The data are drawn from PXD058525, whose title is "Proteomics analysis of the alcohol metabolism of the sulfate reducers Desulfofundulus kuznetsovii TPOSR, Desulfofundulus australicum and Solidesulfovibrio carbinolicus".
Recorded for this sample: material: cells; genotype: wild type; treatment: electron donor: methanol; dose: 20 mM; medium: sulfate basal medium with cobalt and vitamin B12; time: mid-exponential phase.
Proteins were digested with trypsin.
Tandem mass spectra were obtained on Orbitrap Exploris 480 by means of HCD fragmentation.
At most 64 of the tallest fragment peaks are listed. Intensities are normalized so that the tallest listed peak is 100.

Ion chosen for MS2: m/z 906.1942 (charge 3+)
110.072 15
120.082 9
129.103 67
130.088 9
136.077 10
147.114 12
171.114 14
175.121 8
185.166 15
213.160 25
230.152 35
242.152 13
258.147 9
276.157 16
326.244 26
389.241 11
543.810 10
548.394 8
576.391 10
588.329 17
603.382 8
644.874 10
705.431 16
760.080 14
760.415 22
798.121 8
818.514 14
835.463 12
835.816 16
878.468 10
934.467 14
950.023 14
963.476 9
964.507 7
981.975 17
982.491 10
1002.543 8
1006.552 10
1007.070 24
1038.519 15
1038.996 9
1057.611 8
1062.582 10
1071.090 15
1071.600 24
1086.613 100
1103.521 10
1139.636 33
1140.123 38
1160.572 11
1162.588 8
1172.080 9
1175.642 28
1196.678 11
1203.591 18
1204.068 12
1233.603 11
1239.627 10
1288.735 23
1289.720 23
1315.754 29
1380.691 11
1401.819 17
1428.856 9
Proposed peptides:
  LVLLHELGADNIITKPISADTLIEK (confidence 0.99)
Calculated monoisotopic mass: 2715.5422 Da
Explained intensity: 64%
Backbone bonds with an ion: 14 of 24
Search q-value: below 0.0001
From protein: Response regulatory domain-containing protein (C3Y92_11770, A0A4P6HL47)
Location: 114-138
Precursor neutral mass: 2715.561 Da
Order not fixed by the main ion series: L1-V2, G8-N11, T14-K15, P16-D20, T21-L22
Matched peaks:
ion	m/z
y1 +K	147.11
y2 +E	276.16
y3 +I	389.24
y5 +TL	603.38
y10	1086.61
y10^2+	543.81
y12 +TK	1315.75
y13 +I	1428.86
y18^2+	950.02
y19^2+ +L	1006.55
y20^2+ +E	1071.09
y21^2+ +H	1139.64
b2 +LV	213.16
b3 +L	326.24
b5 +LH	576.39
b6 +E	705.43
b7 +L	818.51
b11	1175.64
b11^2+	588.33
b12 +I	1288.74
b12^2+	644.87
b13 +I	1401.82
b20^2+	1057.61
y1-18	129.10
y1-17	130.09
y2-18	258.15
y11-18	1196.68
y20-17^2+	1062.58
a2	185.17
a5	548.39
int. LG	171.11
int. TK	230.15
int. LGA	242.15
H immonium	110.07
y20^2+ iso1	1071.60